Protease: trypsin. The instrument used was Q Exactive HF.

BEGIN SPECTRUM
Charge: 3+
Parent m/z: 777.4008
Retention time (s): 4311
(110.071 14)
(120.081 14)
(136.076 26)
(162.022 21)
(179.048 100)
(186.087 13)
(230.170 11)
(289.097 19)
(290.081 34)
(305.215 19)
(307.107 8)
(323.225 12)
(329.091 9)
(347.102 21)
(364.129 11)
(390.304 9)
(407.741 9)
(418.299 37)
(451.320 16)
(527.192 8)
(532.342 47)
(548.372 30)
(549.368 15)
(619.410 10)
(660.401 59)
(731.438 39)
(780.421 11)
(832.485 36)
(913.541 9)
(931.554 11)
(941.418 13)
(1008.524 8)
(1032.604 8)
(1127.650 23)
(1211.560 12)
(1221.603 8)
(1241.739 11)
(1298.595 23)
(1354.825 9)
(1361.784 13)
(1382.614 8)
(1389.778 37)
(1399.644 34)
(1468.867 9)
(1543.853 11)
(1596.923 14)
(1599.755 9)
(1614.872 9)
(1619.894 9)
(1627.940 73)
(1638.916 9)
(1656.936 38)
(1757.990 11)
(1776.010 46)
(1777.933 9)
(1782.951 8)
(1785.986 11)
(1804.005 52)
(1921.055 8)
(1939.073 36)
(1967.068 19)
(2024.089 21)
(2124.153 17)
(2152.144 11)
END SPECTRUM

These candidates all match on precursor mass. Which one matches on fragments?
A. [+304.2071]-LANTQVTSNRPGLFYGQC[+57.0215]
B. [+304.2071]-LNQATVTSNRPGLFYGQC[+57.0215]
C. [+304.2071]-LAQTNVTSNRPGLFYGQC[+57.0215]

Candidate B.

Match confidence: firm
Annotation: 120.081 -> immonium F, 136.076 -> immonium Y, 179.048 -> y1+, 186.087 -> internal-GQ, 289.097 -> y2-H2O+, 290.081 -> y2-NH3+, 305.215 -> tag ion, 307.107 -> y2+, 347.102 -> y3-NH3+, 364.129 -> y3+, 390.304 -> a1+, 418.299 -> b1+, 527.192 -> y4+, 532.342 -> b2+, 660.401 -> b3+, 731.438 -> b4+, 832.485 -> b5+, 913.541 -> b6-H2O+, 931.554 -> b6+, 941.418 -> y8+, 1032.604 -> b7+, 1211.560 -> y10+, 1298.595 -> y11+, 1361.784 -> a10+, 1382.614 -> y12-NH3+, 1389.778 -> b10+, 1399.644 -> y12+, 1543.853 -> b12+, 1599.755 -> y14+, 1638.916 -> b13-H2O+, 1656.936 -> b13+, 1776.010 -> a14+, 1785.986 -> b14-H2O+, 1804.005 -> b14+, 1939.073 -> a15+, 1967.068 -> b15+, 2024.089 -> b16+, 2124.153 -> a17+, 2152.144 -> b17+